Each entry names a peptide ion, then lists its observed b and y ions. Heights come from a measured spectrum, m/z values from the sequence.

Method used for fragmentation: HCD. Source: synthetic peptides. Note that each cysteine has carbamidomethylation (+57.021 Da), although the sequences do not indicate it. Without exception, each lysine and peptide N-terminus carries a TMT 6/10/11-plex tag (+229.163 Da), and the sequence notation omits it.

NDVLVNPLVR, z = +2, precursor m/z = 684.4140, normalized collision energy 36
175.119,0.750 <y1>
274.187,0.070 <y2>
344.213,0.220 <b1>
459.240,1.000 <b2>
484.324,0.210 <y4>
558.308,0.370 <b3>
598.367,0.130 <y5>
671.393,0.640 <b4>
697.436,0.140 <y6>
770.461,0.450 <b5>
810.520,0.190 <y7>
884.504,0.610 <b6>
909.588,0.410 <y8>
1024.615,0.120 <y9>
1094.641,0.050 <b8>
1193.709,0.050 <b9>

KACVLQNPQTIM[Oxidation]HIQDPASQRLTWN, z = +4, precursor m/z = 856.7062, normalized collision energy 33
133.061,0.020 <y1>
294.218,0.040 <b1^2>
319.140,0.040 <y2>
329.736,0.020 <b2^2>
409.752,0.160 <b3^2>
459.286,0.250 <b4^2>
515.828,0.300 <b5^2>
536.780,0.020 <y9^2>
579.857,0.500 <b6^2>
636.879,1.000 <b7^2>
666.034,0.230 <b13^3>
685.405,0.040 <b8^2>
689.373,0.040 <y5>
703.729,0.160 <b14^3>
746.415,0.070 <b15^3>
749.434,0.260 <b9^2>
783.395,0.090 <y13^2>
784.757,0.220 <b16^3>
799.958,0.320 <b10^2>
817.432,0.040 <y6>
856.500,0.160 <b11^2>
904.464,0.050 <y7>
912.484,0.020 <b20^3>
917.564,0.040 <b4>
930.018,0.150 <b12^2>
1030.648,0.060 <b5>
1072.553,0.790 <y9>
1076.534,0.040 <y18^2>
1158.707,0.050 <b6>
1187.580,0.140 <y10>
1272.750,0.120 <b7>
1315.639,0.260 <y11>
1428.723,0.050 <y12>
1565.782,0.020 <y13>

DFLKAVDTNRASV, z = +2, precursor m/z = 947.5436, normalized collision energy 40
205.118,0.040 <y2>
345.197,0.520 <b1>
432.257,0.060 <y4>
492.266,0.290 <b2>
546.299,0.080 <y5>
566.860,0.080 <b6^2>
605.350,0.200 <b3>
624.374,0.290 <b7^2>
647.347,1.000 <y6>
674.897,0.040 <b8^2>
731.919,0.100 <b9^2>
762.374,0.100 <y7>
775.449,0.170 <y12^2>
809.969,0.070 <b10^2>
861.442,0.060 <y8>
889.004,0.040 <b12^2>
932.480,0.130 <y9>
962.608,0.180 <b4>
1033.645,0.070 <b5>
1132.713,0.040 <b6>
1247.740,0.210 <b7>
1289.737,0.040 <y10>
1402.822,0.040 <y11>
1549.890,0.050 <y12>

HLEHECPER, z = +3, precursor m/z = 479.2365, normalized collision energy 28
175.119,0.270 <y1>
305.182,0.240 <b3^2>
367.229,0.310 <b1>
373.711,0.990 <b4^2>
401.214,1.000 <y3>
414.177,0.750 <y6^2>
438.232,0.850 <b5^2>
480.313,0.240 <b2>
518.248,0.800 <b6^2>
535.240,0.060 <y8^2>
561.245,0.660 <y4>
609.356,0.680 <b3>
631.295,0.100 <b8^2>
690.288,0.630 <y5>
746.415,0.080 <b4>
827.346,0.230 <y6>

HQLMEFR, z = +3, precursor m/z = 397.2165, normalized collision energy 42
175.119,0.550 <y1>
184.118,0.370 <b1^2>
248.147,0.210 <b2^2>
322.187,0.720 <y2>
367.229,1.000 <b1>
451.230,0.210 <y3>
495.288,0.350 <b2>
582.270,0.270 <y4>
695.354,0.070 <y5>

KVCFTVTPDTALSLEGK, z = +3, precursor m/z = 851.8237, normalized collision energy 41
294.218,0.220 <b1^2>
343.752,0.200 <b2^2>
376.276,0.270 <y1>
423.767,1.000 <b3^2>
433.297,0.890 <y2>
497.301,0.590 <b4^2>
547.825,0.830 <b5^2>
562.340,0.470 <y3>
587.428,0.650 <b1>
597.359,0.200 <b6^2>
647.883,0.120 <b7^2>
675.424,0.210 <y4>
686.497,0.200 <b2>
753.923,0.030 <b9^2>
762.456,0.350 <y5>
846.527,0.190 <b3>
875.540,0.110 <y6>
896.508,0.020 <b12^2>
946.577,0.040 <y7>
993.596,0.190 <b4>
1047.625,0.030 <y8>
1094.643,0.190 <b5>
1193.712,0.060 <b6>
1259.704,0.020 <y10>
1294.759,0.030 <b7>